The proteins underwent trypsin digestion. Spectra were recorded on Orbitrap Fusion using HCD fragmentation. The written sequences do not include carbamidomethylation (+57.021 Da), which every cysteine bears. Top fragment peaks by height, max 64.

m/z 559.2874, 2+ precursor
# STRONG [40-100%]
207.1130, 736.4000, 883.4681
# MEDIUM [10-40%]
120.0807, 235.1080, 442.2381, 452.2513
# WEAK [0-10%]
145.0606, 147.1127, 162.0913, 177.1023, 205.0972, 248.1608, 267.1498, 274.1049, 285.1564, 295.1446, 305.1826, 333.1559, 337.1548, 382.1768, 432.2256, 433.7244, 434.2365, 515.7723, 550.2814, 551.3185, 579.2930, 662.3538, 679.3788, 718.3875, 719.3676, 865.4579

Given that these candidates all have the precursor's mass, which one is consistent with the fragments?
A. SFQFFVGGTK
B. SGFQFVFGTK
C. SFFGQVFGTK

Selected: C, SFFGQVFGTK.

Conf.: firm
Annotation: 147.1127: y1, 248.1608: y2, 305.1826: y3, 452.2513: y4, 551.3185: y5, 679.3788: y6, 736.4000: y7, 883.4681: y8, 442.2381: y8^2, 515.7723: y9^2, 235.1080: b2, 382.1768: b3, 434.2365: y4-H2O, 662.3538: y6-NH3, 718.3875: y7-H2O, 719.3676: y7-NH3, 865.4579: y8-H2O, 433.7244: y8-NH3^2, 207.1130: a2, 550.2814: prec-H2O^2, 177.1023: int. FG-CO, 205.0972: int. FG, 267.1498: int. FF-CO, 285.1564: int. GQV, 295.1446: int. FF, 333.1559: int. FGQ, 432.2256: int. FGQV, 120.0807: imm(F)